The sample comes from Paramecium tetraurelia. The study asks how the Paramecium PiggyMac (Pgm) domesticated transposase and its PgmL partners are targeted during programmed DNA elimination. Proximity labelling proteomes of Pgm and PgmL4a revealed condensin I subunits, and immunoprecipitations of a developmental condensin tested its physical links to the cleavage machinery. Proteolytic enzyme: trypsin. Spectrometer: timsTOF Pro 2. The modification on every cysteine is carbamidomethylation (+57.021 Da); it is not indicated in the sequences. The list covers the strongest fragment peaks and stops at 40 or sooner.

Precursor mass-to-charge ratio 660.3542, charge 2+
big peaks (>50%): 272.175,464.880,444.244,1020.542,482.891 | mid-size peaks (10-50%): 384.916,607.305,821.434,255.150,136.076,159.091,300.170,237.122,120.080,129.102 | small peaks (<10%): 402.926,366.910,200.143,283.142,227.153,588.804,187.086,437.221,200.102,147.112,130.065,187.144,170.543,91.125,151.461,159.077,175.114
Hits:
1) WIAQTIYPAEK (confidence 0.99)
Mods: none | Formula: C63H94N14O17 | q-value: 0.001 | Stretches of unproven order: W1-I2, A3-Q4, T5-I6, P8-E10
Annotation: 147.11 = y1+; 444.24 = y4+; 607.31 = y5+; 821.43 = y7+; 1020.54 = y9+; 300.17 = b2+; 129.10 = y1-H2O+; 272.18 = a2+; 200.10 = int. AQ; 136.08 = immonium Y; 159.09 = immonium W